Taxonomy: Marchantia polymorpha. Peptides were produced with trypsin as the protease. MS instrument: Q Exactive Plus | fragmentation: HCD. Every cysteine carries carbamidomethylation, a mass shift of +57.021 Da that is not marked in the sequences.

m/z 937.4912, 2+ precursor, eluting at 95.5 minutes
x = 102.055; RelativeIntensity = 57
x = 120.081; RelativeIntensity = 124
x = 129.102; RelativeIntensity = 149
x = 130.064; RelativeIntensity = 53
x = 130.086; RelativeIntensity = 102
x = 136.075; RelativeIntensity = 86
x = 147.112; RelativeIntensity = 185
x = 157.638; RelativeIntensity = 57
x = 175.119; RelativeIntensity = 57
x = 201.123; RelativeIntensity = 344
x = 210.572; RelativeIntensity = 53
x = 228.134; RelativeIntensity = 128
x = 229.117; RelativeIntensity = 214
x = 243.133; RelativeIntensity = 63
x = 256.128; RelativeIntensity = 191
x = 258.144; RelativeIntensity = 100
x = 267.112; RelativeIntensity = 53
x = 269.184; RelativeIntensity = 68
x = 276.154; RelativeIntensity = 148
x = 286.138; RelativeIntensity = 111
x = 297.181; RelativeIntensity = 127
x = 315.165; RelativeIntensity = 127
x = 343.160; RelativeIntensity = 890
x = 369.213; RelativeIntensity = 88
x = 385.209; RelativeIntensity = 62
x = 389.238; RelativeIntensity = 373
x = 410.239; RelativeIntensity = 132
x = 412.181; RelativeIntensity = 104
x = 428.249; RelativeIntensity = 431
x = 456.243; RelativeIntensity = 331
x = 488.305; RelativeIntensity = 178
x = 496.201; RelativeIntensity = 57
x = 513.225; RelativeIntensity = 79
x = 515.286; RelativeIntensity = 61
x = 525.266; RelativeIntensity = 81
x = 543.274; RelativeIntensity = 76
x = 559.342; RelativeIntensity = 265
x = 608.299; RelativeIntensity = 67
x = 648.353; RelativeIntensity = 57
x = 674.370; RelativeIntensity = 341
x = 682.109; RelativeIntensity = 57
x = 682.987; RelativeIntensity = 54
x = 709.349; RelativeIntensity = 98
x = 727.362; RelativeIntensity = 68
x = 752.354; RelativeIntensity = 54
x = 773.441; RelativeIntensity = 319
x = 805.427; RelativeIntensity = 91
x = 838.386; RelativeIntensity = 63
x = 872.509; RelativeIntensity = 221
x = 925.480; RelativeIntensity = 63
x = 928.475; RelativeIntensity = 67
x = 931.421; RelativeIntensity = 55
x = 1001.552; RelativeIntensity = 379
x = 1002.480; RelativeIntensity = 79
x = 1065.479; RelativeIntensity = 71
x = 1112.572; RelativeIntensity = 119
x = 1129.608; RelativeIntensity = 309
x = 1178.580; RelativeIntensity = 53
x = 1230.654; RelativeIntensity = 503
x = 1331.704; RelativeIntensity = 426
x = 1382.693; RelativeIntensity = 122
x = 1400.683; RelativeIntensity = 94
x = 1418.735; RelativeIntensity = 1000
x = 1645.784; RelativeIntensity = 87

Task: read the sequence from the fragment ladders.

Since the precursor at m/z 937.4912 has charge 2+, its neutral mass is 1872.968 Da.

y series from the C-terminal end, starting value H2O + H+ (19.018):
y1 147.112: +128.094 = K
y2 276.154: +129.042 = E
y3 389.238: +113.084 = L/I
y4 488.305: +99.067 = V
y5 559.342: +71.037 = A
y6 674.370: +115.028 = D
y7 773.441: +99.071 = V
y8 872.509: +99.068 = V
y9 1001.552: +129.043 = E
y10 1129.608: +128.056 = Q
y11 1230.654: +101.046 = T
y12 1331.704: +101.050 = T
y13 1418.735: +87.031 = S
Between the last y ion and the whole peptide (MH+): 455.24 = a stretch of undetermined residues

b series | from N-terminus | start H+ (1.007):
b2 229.117: +228.110 = a gap, perhaps D + L/I, or E + V, or M + P
b3 286.138: +57.021 = G
b4 343.160: +57.022 = G
b5 456.243: +113.083 = L/I
b6 543.274: +87.031 = S
b? 1002.480: +459.206 = a stretch of undetermined residues

Combined: <228.110>GGLSTTQEVVDAVLEK. These steps give only the mass of each gap. L stands for leucine or isoleucine, which have the same mass.

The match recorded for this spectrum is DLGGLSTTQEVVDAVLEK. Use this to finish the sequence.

228.110 = DL (calculated 228.111)
Peptide mass: 1872.968 Da (calculated).

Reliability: 0.99
Peak annotations: imm. E = 102.055 | y1-H2O = 129.102 | y1-NH3 = 130.086 | y1 = 147.112 | a2 = 201.123 | internal-LGG = 228.134 | b2 = 229.117 | internal-LE = 243.133 | a3 = 258.144 | y2 = 276.154 | b3 = 286.138 | a4 = 315.165 | b4 = 343.160 | internal-VVDA = 385.209 | y3 = 389.238 | a5 = 428.249 | b5 = 456.243 | y4 = 488.305 | b6-H2O = 525.266 | b6 = 543.274 | y5 = 559.342 | y6 = 674.370 | b8-H2O = 727.362 | y7 = 773.441 | y8 = 872.509 | prec-H2O(2+) = 928.475 | y9 = 1001.552 | b10 = 1002.480 | y10-NH3 = 1112.572 | y10 = 1129.608 | y11 = 1230.654 | y12 = 1331.704 | y13 = 1418.735